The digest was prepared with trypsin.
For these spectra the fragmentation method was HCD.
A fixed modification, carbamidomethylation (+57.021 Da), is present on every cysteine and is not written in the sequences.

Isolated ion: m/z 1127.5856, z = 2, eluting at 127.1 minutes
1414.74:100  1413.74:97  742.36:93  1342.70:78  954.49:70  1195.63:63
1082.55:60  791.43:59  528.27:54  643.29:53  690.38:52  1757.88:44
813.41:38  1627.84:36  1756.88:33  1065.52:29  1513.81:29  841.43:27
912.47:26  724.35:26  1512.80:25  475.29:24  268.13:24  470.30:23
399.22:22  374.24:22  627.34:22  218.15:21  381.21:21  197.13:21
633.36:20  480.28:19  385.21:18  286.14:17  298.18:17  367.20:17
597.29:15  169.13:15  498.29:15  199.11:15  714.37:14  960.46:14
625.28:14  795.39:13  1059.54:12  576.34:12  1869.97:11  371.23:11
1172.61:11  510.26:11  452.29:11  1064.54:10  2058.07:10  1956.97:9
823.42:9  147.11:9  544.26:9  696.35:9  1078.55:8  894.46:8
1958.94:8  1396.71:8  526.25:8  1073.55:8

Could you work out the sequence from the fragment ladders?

Neutral precursor mass: 2253.157 Da, from m/z 1127.5856 at charge 2+.

The y ions, taken from the C-terminus, build up from water plus a proton (19.018):
y1 147.11: +128.09 = K
y2 218.15: +71.04 = A
y? 374.24: +156.09 = a mass that would fit R, or G + V
y? 475.29: +101.05 = T
y? 576.34: +101.05 = T
y? 633.36: +57.02 = G
y? 690.38: +57.02 = G
y? 791.43: +101.05 = T
y? 954.49: +163.06 = Y
y? 1082.55: +128.06 = Q
y? 1195.63: +113.08 = L/I
y? 1342.70: +147.07 = F
y? 1413.74: +71.04 = A
y? 1512.80: +99.06 = V
y? 1627.84: +115.04 = D
y? 1756.88: +129.04 = E
y? 1869.97: +113.09 = L/I
Between the last y ion and the whole peptide (MH+): 384.19 = a gap, not read here

Series: b; read from: N-terminus; start: a proton (1.007):
b2 197.13: +196.12 = a mass that would fit P + V
b3 298.18: +101.05 = T
b4 385.21: +87.03 = S
b5 498.29: +113.08 = L/I
b6 627.34: +129.05 = E
b7 742.36: +115.02 = D
b8 841.43: +99.07 = V
b9 912.47: +71.04 = A
b10 1059.54: +147.07 = F
b11 1172.61: +113.07 = L/I

So far the sequence reads (196.12 Da)TSLEDVAFLQYTGGTT(156.09 Da)AK, with masses in place of the unread parts. Read L as L or I.

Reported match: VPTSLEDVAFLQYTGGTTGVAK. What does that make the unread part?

The gap of 196.12 is VP, calculated 196.121.
The gap of 156.09 is GV, calculated 156.090.
The whole peptide comes to 2253.153 Da, against 2253.157 measured.

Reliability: 99%
Annotated peaks: 147.11 [y1], 169.13 [a2], 197.13 [b2], 199.11 [int PT], 218.15 [y2], 268.13 [int PTS-H2O], 286.14 [int PTS], 298.18 [b3], 367.20 [b4-H2O], 374.24 [y4], 385.21 [b4], 399.22 [int PTSL], 470.30 [a5], 475.29 [y5], 480.28 [b5-H2O], 498.29 [b5], 528.27 [int PTSLE], 576.34 [y6], 627.34 [b6], 633.36 [y7], 643.29 [int PTSLED], 690.38 [y8], 714.37 [a7], 724.35 [b7-H2O], 742.36 [b7], 791.43 [y9], 823.42 [b8-H2O], 841.43 [b8], 894.46 [b9-H2O], 912.47 [b9], 954.49 [y10], 1059.54 [b10], 1064.54 [y11-H2O], 1065.52 [y11-NH3], 1082.55 [y11], 1172.61 [b11], 1195.63 [y12], 1342.70 [y13], 1396.71 [y14-NH3], 1413.74 [y14], 1414.74 [y14 isotope], 1512.80 [y15], 1513.81 [y15 isotope], 1627.84 [y16], 1756.88 [y17], 1757.88 [y17 isotope], 1869.97 [y18]